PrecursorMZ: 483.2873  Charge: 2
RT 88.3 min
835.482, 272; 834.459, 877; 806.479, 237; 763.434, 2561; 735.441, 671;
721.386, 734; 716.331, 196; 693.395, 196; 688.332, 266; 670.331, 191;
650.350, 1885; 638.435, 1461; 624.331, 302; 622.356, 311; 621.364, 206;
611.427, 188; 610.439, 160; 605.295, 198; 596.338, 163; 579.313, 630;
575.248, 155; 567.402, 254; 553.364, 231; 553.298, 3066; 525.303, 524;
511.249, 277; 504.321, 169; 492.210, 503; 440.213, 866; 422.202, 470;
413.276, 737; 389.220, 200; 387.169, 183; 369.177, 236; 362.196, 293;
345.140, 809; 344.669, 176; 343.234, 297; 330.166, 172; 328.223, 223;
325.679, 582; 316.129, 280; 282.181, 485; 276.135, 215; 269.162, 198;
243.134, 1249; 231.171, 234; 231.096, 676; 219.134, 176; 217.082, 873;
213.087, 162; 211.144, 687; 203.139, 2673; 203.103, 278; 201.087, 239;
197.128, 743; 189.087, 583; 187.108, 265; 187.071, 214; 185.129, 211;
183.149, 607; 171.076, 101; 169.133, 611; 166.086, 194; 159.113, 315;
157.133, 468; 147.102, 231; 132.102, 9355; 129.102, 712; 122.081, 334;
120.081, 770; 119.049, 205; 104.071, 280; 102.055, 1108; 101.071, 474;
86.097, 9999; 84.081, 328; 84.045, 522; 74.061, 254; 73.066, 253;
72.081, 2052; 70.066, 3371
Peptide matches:
1. [Gln->pyro-Glu]-QEKAIPLAL: almost certain, 99%
Elemental formula: C45H76N10O13
Precursor mass error: +0.7 ppm
Intensity explained: 64%
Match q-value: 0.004
Protein: Probable ATP-dependent RNA helicase DDX56 (DDX56, Q9NY93)
Protein positions: 34-42
Taxon: Homo sapiens
Precursor neutral mass: 964.560 Da
Identified fragments:
132.102 → y1
203.139 → y2
413.276 → y4
369.177 → b3
440.213 → b4
553.298 → b5
650.350 → b6
325.679 → b6++
763.434 → b7
185.129 → y2-H2O
422.202 → b4-H2O
84.045 → a1
213.087 → a2
525.303 → a5
622.356 → a6
735.441 → a7
183.149 → int. IP-CO
211.144 → int. IP
282.181 → int. AIP
70.066 → Imm-P
84.081 → Imm-K-NH3
86.097 → Imm-L/I
101.071 → Imm-Q
102.055 → Imm-E

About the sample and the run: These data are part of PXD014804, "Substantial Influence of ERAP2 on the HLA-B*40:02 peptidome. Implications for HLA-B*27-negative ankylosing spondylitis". The sample is from Homo sapiens. HLA class I peptides immunopurified from 1x10^9 cells with W6/32 antibody, eluted with 1% TFA, 5 kDa filtered; Reprosil C18-Aqua capillary column, 180 min 7-40% acetonitrile gradient, Q Exactive Plus data-dependent MS/MS. Sample details: strain: HMy2.C1R transfected with HLA-B*40:02; material: B lymphoblastoid cells; extract: HLA class I-bound peptides (W6/32 immunoaffinity, acid elution). No protease was used to prepare these peptides. Fragmentation was done with HCD.